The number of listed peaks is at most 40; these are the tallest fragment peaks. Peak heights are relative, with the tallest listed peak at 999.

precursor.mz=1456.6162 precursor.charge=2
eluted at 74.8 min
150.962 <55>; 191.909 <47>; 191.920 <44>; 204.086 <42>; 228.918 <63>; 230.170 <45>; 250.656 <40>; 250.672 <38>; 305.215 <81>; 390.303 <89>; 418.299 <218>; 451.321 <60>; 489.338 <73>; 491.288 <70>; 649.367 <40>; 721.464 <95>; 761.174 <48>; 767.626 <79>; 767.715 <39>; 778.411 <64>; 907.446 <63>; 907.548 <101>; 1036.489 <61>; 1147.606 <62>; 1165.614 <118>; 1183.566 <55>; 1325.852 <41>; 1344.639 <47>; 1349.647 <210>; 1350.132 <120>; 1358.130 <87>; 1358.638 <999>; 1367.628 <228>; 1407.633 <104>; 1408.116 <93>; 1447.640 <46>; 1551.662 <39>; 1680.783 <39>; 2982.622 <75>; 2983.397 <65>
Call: [+304.2071]-IAC[+57.0215]EEEFS[+79.9663]DS[+79.9663]DEEGEGGRK[+304.2071], firm, 99%
Molecular formula: C101[13C]14H182N26[15N]4O51P2S; Theoretical neutral mass: 2911.2117 Da; Error: +2.1 ppm; Matched intensity: 31%; Cleavages seen: 11 of 18; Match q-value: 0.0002; From protein: Histone deacetylase 1 (Hdac1, O09106); Measured neutral mass: 2911.218 Da; Order taken from the database: S8-D9, S10-D11, E12-E15, G16-R18
Peak identities:
305.215 → tag ion
390.303 → a1
418.299 → b1
451.321 → y1
489.338 → b2
649.367 → b3
721.464 → y4
778.411 → b4
907.446 → b5
1036.489 → b6
1147.606 → y8-H2O
1165.614 → y8
1183.566 → b7
1407.633 → precursor-H3PO4^2+
1447.640 → y10

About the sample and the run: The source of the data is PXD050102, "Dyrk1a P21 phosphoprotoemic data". Derived from Mus musculus. Recorded for this sample: material: whole brain; time: postnatal day 21; extract: phosphopeptide immunoaffinity enrichment. Enzymatic digestion was performed using trypsin. Instrument and fragmentation method: Orbitrap Fusion, HCD.